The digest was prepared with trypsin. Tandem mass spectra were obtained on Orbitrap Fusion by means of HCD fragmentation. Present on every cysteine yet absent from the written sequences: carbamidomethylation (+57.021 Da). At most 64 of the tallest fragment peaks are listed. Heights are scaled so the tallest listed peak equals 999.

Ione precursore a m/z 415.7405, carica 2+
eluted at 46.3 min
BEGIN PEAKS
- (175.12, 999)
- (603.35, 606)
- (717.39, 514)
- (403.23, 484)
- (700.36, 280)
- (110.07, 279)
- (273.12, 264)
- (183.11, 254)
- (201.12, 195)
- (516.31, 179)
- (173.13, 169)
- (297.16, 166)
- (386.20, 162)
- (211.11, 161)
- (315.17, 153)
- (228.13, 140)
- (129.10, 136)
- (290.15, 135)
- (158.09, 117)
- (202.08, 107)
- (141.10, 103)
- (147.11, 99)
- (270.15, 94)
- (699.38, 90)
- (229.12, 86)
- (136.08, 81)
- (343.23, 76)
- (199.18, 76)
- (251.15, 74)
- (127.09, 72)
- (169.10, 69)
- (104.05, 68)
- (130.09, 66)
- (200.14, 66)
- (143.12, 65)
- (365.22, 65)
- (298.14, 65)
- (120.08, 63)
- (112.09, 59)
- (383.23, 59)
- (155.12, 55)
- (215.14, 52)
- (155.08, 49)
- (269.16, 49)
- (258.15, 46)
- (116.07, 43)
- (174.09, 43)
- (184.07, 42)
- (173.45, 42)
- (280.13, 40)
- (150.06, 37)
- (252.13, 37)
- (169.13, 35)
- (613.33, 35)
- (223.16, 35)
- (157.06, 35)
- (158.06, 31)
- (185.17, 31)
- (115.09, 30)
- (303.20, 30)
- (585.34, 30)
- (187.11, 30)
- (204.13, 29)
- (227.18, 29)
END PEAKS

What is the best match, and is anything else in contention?
#1 INSIIDR	0.99

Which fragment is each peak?
175.12 y1 | 290.15 y2 | 403.23 y3 | 516.31 y4 | 603.35 y5 | 717.39 y6 | 228.13 b2 | 315.17 b3 | 158.09 y1-NH3 | 273.12 y2-NH3 | 386.20 y3-NH3 | 585.34 y5-H2O | 699.38 y6-H2O | 700.36 y6-NH3 | 211.11 b2-NH3 | 297.16 b3-H2O | 298.14 b3-NH3 | 200.14 a2 | 173.13 internal SI-CO | 174.09 internal NS-CO | 183.11 internal SI-H2O | 184.07 internal NS-H2O | 199.18 internal II-CO | 201.12 internal SI | 202.08 internal NS | 227.18 internal II | 229.12 internal ID | 112.09 R-NH3 immonium

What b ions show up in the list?
b2 and b3.

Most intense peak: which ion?
At m/z 175.12 the ion is y1, which denotes the last residue (R), charge 1+.

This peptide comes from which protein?
Protein translocase subunit SecA (secA, Q8RI93), residues 440 to 446.